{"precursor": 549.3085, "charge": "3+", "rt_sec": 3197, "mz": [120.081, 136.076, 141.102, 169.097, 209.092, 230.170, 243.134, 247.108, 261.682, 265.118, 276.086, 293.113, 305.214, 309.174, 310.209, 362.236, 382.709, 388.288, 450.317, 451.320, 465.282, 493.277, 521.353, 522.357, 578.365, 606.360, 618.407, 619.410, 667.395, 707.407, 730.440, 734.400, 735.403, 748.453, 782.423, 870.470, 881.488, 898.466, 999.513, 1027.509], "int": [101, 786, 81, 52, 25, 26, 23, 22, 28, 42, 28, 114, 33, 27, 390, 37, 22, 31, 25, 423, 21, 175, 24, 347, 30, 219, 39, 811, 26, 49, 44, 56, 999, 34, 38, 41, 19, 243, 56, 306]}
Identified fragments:
| m/z | ion |
|---|---|
| 451.320 | y1 |
| 522.357 | y2 |
| 261.682 | y2^2+ |
| 619.410 | y3 |
| 310.209 | y3^2+ |
| 748.453 | y4 |
| 362.236 | b1 |
| 493.277 | b2 |
| 606.360 | b3 |
| 735.403 | b4 |
| 898.466 | b5 |
| 1027.509 | b6 |
| 730.440 | y4-18 |
| 465.282 | a2 |
| 578.365 | a3 |
| 707.407 | a4 |
| 870.470 | a5 |
| 999.513 | a6 |
| 141.102 | int(PA-28) |
| 169.097 | int(PA) |
| 243.134 | int(LE) |
| 265.118 | int(EY-28) |
| 293.113 | int(EY) |
| 136.076 | immonium Y |
| 305.214 | tag ion |
ID: [+304.2071]-GMLEYEPAK[+304.2071], 0.99
PTMs: a TMTpro tag on the N-terminus and a TMTpro tag on K9; Theoretical neutral mass: 1644.9042 Da; Precursor error: -0.3 ppm; Share of listed intensity explained: 91%; Cleavages seen: 8 of 8; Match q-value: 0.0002; Precursor neutral mass: 1644.904 Da; Stretches of unproven order: none

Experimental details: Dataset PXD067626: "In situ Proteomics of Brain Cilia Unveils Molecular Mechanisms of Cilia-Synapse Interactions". In terms of species, the sample is from Mus musculus. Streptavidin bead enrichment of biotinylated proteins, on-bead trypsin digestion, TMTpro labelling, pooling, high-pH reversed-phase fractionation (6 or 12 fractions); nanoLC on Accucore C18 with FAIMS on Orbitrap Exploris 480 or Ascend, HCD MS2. Sample conditions: extract: streptavidin-enriched biotinylated proteins; fraction: fraction 5. Protease used: trypsin. Spectra were acquired by HCD fragmentation.